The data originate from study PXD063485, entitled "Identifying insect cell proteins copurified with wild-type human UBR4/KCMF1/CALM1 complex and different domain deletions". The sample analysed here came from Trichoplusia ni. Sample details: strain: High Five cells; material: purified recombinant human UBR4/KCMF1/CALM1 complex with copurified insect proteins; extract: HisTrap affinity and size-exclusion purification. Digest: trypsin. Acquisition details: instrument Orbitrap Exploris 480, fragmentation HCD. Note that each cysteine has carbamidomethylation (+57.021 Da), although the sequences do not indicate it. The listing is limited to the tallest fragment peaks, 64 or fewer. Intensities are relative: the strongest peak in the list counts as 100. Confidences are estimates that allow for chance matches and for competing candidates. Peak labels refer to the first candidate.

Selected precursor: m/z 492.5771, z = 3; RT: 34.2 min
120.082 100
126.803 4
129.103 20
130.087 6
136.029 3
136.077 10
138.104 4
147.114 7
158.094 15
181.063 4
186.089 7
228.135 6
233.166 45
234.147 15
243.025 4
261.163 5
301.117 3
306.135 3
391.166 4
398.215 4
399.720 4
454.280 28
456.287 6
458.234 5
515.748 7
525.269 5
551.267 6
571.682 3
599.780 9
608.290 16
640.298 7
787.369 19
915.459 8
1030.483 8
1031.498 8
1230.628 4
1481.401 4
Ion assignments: 147.114 (y1 +K), 234.147 (y2 +S), 525.269 (y4 +QY), 640.298 (y5 +D), 787.369 (y6 +F), 915.459 (y7 +K), 458.234 (y7^2), 1030.483 (y8 +D), 515.748 (y8^2), 551.267 (y9^2 +A), 608.290 (y10^2 +N), 261.163 (b2 +FI), 129.103 (y1-H2O), 130.087 (y1-NH3), 599.780 (y10-NH3^2), 233.166 (a2), 158.094 (int(NA-CO)), 186.089 (int(NA)), 228.135 (int(IN)), 301.117 (int(NAD)), 391.166 (int(FDQ)), 120.082 (imm(F)), 136.077 (imm(Y))
Possible peptides:
- FINADKFDQYSK (confidence 99%)
PTMs: none
Chemical formula: C68H98N16O21
Calculated monoisotopic mass: 1474.7092 Da
Precursor mass error: +0.2 ppm
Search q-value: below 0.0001
Taxon: Trichoplusia ni
Neutral mass: 1474.709 Da